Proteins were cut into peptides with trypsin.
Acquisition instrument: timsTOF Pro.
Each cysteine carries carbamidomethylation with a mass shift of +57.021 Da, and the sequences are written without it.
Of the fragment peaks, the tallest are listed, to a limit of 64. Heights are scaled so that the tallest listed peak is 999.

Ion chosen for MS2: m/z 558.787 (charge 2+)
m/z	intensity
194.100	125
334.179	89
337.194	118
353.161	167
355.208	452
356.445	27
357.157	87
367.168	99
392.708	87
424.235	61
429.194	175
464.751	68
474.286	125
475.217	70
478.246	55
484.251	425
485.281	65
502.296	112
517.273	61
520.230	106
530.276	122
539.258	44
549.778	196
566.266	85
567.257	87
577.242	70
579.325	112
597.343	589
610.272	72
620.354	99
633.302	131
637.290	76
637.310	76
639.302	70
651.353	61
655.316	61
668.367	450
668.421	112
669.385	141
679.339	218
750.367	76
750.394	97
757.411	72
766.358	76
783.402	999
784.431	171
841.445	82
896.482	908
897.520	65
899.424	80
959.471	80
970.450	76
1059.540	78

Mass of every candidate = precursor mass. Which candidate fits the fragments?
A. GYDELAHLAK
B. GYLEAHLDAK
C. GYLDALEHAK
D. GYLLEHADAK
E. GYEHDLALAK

Selected: C, GYLDALEHAK.

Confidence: firm
Fragment matches: b3 (334.179) | y3 (355.208) | internal DALE (429.194) | y4 (484.251) | b5 (520.230) | y9^2 (530.276) | p-H2O^2 (549.778) | y5-H2O (579.325) | y5 (597.343) | y6-NH3 (651.353) | y6 (668.367) | y7-NH3 (766.358) | y7 (783.402) | y8 (896.482) | b8 (899.424) | b9 (970.450) | y9 (1059.540)